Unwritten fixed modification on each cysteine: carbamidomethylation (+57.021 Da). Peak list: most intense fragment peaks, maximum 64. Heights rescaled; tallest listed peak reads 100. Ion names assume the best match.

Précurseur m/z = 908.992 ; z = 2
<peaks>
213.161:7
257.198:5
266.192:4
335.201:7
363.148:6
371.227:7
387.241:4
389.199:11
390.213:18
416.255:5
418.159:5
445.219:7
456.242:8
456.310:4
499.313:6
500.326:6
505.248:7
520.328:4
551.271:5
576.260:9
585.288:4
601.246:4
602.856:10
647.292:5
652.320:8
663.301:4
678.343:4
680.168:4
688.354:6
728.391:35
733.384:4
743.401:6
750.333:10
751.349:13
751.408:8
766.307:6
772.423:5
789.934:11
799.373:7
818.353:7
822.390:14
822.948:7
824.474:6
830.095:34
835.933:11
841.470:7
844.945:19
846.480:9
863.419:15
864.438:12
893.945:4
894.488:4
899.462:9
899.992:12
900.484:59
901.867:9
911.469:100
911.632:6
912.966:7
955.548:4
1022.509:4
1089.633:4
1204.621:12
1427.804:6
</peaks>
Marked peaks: y3 (390.213) | y4 (505.248) | y6 (663.301) | y7 (750.333) | y8 (863.419) | y11 (1204.621) | y15^2 (844.945) | b2 (257.198) | b6 (728.391) | b7 (841.470) | b15^2 (835.933) | parent-H2O^2 (899.992) | parent-NH3^2 (900.484) | internal KEL (371.227) | internal LNDL (456.242)
Ranking: {"KKELNDLLLSSADGWK": 0.99}
Modifications: none
Elemental formula: C81H133N21O26
Theoretical neutral mass: 1815.9731 Da
Matched intensity: 34%
Bonds covered: 11 of 15
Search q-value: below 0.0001
Measured neutral mass: 1815.969 Da

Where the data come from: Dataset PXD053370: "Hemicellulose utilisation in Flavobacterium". Source species: Flavobacterium sp. F52. Conditions of this sample: strain: DSM2064 (UW101); material: whole cells; medium: minimal A medium with xyloglucan. Digestion enzyme: trypsin. Measurements were performed with Orbitrap Fusion as the instrument.